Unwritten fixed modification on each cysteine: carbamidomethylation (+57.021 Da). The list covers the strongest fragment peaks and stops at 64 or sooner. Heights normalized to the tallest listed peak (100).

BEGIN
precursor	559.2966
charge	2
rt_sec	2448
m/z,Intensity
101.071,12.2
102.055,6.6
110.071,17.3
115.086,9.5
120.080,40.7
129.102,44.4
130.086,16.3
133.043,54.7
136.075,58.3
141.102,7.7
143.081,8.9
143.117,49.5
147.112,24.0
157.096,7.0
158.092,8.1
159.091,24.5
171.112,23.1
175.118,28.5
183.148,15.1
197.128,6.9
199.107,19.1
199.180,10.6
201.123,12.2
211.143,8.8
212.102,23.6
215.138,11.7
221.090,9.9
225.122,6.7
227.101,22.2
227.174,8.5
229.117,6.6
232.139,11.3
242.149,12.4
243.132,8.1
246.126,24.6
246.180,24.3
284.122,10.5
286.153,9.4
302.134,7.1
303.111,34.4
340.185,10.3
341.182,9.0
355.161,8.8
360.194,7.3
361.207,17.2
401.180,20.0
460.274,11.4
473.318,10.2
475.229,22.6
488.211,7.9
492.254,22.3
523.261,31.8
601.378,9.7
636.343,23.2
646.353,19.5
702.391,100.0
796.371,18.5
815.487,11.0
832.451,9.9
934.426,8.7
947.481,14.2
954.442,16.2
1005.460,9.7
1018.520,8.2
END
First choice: VADSVWVDVK
Match confidence: 0.99
Modified residues: none
Elemental formula: C51H80N12O16
Calculated monoisotopic mass: 1116.5815 Da
Error: -2.6 ppm
Intensity explained: 29%
Bonds covered: 8 of 9
Termini: one end was not made by the enzyme
Annotated peaks:
143.117 → a2
129.102 → y1-H2O
159.091 → immonium W
246.180 → y2
147.112 → y1
171.112 → b2
401.180 → internal WVD
646.353 → y5
361.207 → y3
130.086 → y1-NH3
947.481 → y8
460.274 → y4
284.122 → internal DSV-H2O
832.451 → y7
355.161 → b4-H2O
1018.520 → y9
488.211 → internal DSVW
302.134 → internal DSV

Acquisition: The study's record names Mycobacterium tuberculosis and Homo sapiens. Proteomic survey of sputum and blood plasma from people with active tuberculosis, latent tuberculosis and healthy individuals, aiming to find biomarkers that distinguish infection outcomes. Recorded for this sample: extract: FASP tryptic digest. Enzymatic digestion was performed using trypsin. MS2 spectra: HCD, acquired on Q Exactive.